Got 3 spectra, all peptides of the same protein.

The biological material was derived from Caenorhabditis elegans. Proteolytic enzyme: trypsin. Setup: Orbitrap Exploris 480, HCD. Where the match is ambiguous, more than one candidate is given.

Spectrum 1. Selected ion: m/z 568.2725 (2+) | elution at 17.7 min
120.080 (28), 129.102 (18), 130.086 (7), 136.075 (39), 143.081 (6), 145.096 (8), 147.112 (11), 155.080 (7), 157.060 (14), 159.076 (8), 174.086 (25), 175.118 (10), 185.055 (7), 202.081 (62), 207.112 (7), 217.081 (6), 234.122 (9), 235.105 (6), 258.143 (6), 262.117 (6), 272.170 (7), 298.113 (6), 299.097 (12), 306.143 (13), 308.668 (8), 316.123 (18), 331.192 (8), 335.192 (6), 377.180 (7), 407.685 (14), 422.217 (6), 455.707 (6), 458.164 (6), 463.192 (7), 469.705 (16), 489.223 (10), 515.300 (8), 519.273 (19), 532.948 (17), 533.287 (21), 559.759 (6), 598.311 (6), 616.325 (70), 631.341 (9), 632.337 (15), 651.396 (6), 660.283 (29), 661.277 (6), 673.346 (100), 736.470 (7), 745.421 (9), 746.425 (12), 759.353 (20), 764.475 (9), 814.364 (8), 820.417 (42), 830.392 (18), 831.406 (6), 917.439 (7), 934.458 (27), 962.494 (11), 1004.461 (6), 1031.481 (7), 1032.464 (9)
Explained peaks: y_1 147.112, y_3 335.192, y_4 422.217, y_5 519.273, y_6 616.325, y_6(2+) 308.668, y_7 673.346, y_8 820.417, y_9 934.458, b_2 202.081, b_3 316.123, b_4 463.192, y_1-18 129.102, y_1-17 130.086, y_6-18 598.311, y_9-17 917.439, y_10-17 1004.461, b_2-17 185.055, b_3-18 298.113, b_3-17 299.097, a_2 174.086, parent-17(2+) 559.759, internal GP 155.080, internal NF-28 234.122, internal NF 262.117, imm F 120.080
Candidate: NSNFGPPSTSK
Confidence in the match: 99%

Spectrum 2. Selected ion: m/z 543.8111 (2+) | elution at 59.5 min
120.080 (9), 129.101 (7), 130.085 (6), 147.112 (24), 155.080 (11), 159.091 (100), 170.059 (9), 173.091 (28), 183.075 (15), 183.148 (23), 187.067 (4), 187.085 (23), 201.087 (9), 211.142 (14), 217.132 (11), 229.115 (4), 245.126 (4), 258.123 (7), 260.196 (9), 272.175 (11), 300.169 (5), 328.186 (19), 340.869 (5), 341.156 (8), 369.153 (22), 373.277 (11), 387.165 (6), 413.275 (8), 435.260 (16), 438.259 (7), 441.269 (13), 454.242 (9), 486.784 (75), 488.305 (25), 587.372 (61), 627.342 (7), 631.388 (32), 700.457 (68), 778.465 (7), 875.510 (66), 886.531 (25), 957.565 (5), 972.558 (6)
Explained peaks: y_1 147.112, y_2 260.196, y_3 373.277, y_4 488.305, y_5 587.372, y_6 700.457, y_7 886.531, y_8 957.565, b_2 201.087, b_3 387.165, y_1-18 129.101, y_1-17 130.085, y_7-17(2+) 435.260, b_2-18 183.075, b_3-18 369.153, a_2 173.091, internal DL 229.115, internal AW 258.123, internal WL-28 272.175, internal WL 300.169, internal LVD 328.186, internal LVDL 441.269, imm W 159.091
Candidate: EAWLVDLIK
Confidence in the match: 99%

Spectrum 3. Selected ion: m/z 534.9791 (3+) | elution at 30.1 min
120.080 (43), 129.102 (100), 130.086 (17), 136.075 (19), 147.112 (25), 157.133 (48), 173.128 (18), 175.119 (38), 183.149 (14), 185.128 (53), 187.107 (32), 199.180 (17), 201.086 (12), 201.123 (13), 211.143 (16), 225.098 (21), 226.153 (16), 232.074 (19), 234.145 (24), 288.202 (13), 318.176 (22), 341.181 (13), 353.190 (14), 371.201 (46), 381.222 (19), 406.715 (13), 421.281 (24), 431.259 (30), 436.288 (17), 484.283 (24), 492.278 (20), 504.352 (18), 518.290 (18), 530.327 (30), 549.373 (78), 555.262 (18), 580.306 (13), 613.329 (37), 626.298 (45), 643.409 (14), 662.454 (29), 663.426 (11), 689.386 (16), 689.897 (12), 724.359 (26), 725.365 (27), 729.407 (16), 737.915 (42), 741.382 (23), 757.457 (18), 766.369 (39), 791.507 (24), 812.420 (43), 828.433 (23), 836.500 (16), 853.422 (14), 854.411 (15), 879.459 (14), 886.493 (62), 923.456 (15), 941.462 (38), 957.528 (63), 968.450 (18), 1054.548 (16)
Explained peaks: y_1 147.112, y_2 234.145, y_3 371.201, y_4 484.283, y_5 613.329, y_6 741.382, y_7 812.420, y_7(2+) 406.715, y_8 941.462, y_9 1054.548, y_12(2+) 689.386, y_13(2+) 737.915, y_13(3+) 492.278, b_2 226.153, b_4 436.288, b_5 549.373, b_6 662.454, b_7 791.507, y_1-18 129.102, y_1-17 130.086, y_3-18 353.190, y_6-17 724.359, y_8-18 923.456, y_13-17(2+) 729.407, internal PPIL 421.281
Candidate: KPPILIEAQEIHSK
Confidence in the match: 99%

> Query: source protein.
Putative RNA polymerase II subunit B1 CTD phosphatase rpap-2 (rpap-2, P30641).

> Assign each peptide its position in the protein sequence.
NSNFGPPSTSK (213-223), KPPILIEAQEIHSK (261-274), EAWLVDLIK (283-291).

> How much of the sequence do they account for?
The sequence coverage is 34 of 455 residues, equal to 7%.